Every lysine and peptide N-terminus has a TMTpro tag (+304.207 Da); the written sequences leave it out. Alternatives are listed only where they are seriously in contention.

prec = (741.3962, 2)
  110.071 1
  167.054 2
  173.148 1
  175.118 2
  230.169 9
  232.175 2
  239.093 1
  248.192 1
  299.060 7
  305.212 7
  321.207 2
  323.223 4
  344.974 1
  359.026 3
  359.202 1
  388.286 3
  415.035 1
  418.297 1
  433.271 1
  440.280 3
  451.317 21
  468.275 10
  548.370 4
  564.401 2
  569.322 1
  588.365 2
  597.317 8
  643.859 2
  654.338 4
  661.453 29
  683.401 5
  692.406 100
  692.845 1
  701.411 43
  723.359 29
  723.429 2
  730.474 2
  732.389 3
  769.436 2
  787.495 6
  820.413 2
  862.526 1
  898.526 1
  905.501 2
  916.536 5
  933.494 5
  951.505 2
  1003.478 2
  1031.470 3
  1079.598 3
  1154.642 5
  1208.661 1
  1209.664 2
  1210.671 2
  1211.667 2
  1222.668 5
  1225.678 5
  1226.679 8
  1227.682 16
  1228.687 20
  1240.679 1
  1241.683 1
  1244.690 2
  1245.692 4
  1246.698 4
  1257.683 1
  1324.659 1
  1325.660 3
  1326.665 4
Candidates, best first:
1) YEGS[Phospho]PIK [0.99]
PTMs: phosphorylation on S4
Formula: C52[13C]14H107N10[15N]4O21P
Precursor error: -3.1 ppm
Ions assigned: 451.317 -> y1+, 564.401 -> y2+, 661.453 -> y3+, 468.275 -> b1+, 597.317 -> b2+, 654.338 -> b3+, 1031.470 -> b6+, 730.474 -> y4-H3PO4+, 787.495 -> y5-H3PO4+, 916.536 -> y6-H3PO4+, 723.359 -> b4-H3PO4+, 820.413 -> b5-H3PO4+, 933.494 -> b6-H3PO4+, 440.280 -> a1+, 569.322 -> a2+, 1003.478 -> a6+, 692.406 -> precursor-H3PO4++, 732.389 -> precursor-H2O++, 305.212 -> intact tag

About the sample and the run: TMT-labelled peptides enriched for phosphopeptides (pS/pT/pY), fractionated, analysed by LC-MS with a 180 min gradient. Conditions of this sample: fraction: 5. Proteolytic enzyme: trypsin. The method of fragmentation was HCD.